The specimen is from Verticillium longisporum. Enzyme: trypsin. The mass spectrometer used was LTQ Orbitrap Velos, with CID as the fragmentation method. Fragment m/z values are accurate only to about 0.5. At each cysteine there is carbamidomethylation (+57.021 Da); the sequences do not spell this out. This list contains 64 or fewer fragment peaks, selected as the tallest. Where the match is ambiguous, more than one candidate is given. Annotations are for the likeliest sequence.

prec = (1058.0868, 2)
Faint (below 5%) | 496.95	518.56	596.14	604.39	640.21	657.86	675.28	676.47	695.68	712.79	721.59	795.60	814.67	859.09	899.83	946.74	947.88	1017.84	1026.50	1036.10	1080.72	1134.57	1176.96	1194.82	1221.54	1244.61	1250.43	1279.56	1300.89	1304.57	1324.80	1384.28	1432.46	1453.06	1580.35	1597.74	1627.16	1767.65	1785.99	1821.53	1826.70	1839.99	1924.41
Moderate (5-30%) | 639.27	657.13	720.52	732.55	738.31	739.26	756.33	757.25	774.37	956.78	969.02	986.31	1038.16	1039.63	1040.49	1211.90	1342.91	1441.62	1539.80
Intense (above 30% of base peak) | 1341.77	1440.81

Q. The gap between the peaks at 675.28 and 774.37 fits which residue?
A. Observed difference: 99.09. Matching residue: valine (V). Residue mass: 99.07.

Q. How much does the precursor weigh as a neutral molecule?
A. 2114.159 Da [(m/z − 1.00728) × 2].

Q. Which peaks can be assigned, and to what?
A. {"y6": 732.55, "y11": 1244.61, "y12": 1341.77, "y13": 1440.81, "y14": 1539.80, "b7": 675.28, "b8": 774.37, "b16": 1597.74, "b18": 1839.99, "y12-NH3": 1324.80, "b8-H2O": 756.33, "y12 M+1": 1342.91, "y13 M+1": 1441.62}

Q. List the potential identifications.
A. TTQTGSVVPALNTLTLELTR
Conf.: 99%
Alternative assignments: none found

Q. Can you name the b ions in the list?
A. b7, b8, b16 and b18.